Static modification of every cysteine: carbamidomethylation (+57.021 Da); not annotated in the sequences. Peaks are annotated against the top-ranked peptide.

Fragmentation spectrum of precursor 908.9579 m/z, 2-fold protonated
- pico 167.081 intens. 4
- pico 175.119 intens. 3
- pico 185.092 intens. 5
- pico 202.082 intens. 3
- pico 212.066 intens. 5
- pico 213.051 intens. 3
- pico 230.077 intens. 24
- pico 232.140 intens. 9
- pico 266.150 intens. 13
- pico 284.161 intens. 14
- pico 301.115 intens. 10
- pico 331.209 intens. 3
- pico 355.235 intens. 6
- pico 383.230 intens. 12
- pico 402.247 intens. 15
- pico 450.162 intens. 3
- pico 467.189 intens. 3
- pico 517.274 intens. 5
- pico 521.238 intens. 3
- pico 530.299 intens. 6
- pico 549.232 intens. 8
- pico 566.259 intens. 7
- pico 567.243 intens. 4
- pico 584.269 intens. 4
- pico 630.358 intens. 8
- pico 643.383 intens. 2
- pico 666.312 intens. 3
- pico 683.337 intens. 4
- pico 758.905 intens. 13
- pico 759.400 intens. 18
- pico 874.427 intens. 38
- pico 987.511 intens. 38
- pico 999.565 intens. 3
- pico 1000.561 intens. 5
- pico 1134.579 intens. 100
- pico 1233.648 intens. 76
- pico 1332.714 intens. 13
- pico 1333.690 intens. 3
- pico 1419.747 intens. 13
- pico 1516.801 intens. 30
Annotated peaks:
ion	m/z
int(PS-H2O)	167.081
y1	175.119
int(PS)	185.092
a2	202.082
b2-H2O	212.066
b2-NH3	213.051
b2	230.077
y2	232.140
int(PSV-H2O)	266.150
int(PSV)	284.161
b3	301.115
y3	331.209
int(PSVV)	383.230
y4	402.247
b5-H2O	467.189
y5	517.274
int(PSVVF)	530.299
b6-H2O	566.259
b6-NH3	567.243
b6	584.269
y6	630.358
int(PSVVFI)	643.383
b7-NH3	666.312
b7	683.337
y14++	758.905
y7	759.400
y8	874.427
y9	987.511
y10	1134.579
y11	1233.648
y12	1332.714
y13	1419.747
y14	1516.801
Top candidate: DNAPSVVFIDELDAVGR
Confidence: 0.99
Modifications: none
Intensity explained: 94%
Bonds covered: 15 of 16
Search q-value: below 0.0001
Organism: Pisum sativum

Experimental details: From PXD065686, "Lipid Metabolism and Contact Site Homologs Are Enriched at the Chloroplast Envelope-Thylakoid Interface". The sample comes from Lathyrus oleraceus. Pea chloroplasts were lysed, and membranes were separated on discontinuous then continuous sucrose gradients. Fractions were TCA-precipitated, gel-loaded and digested in-gel with trypsin. Peptides were run by nano-LC-MS/MS on a CSH C18 column with an Orbitrap Eclipse and searched with Mascot. Sample conditions: material: chloroplast membrane fraction; extract: sucrose gradient membrane fraction, in-gel tryptic digest. The proteins underwent trypsin digestion. Spectra were acquired on Orbitrap Eclipse.